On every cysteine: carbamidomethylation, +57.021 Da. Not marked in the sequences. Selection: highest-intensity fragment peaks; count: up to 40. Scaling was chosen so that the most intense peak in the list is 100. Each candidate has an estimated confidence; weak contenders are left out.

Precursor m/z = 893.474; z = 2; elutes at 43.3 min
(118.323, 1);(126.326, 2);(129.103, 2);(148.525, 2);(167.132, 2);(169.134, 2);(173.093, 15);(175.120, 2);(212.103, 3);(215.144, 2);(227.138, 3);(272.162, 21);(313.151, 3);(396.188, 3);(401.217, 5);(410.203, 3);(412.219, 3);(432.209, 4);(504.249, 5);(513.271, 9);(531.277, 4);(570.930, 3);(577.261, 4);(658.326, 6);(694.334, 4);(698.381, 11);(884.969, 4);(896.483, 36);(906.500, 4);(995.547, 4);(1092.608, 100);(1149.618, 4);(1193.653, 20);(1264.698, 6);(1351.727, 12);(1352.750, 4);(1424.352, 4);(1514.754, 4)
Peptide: TAVYSATPVPTPSLPER [99%]
Elemental formula: C80H128N20O26 | Intensity explained: 75% | Bond coverage: 11 of 16 | Protein: Small ribosomal subunit protein mS35 (MRPS35, P82673) | Residues whose order the peaks leave open: T1-A2, P10-T11, P12-L14, P15-E16
Labelled peaks:
- 173.093: b(2)
- 175.120: y(1)
- 272.162: b(3)
- 401.217: y(3)
- 504.249: b(5)-H2O
- 694.334: b(7)
- 698.381: y(6)
- 884.969: precursor-NH3^2+
- 896.483: y(8)
- 995.547: y(9)
- 1092.608: y(10)
- 1193.653: y(11)
- 1264.698: y(12)
- 1351.727: y(13)

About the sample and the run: The sample under study is from Homo sapiens. These are HCD spectra.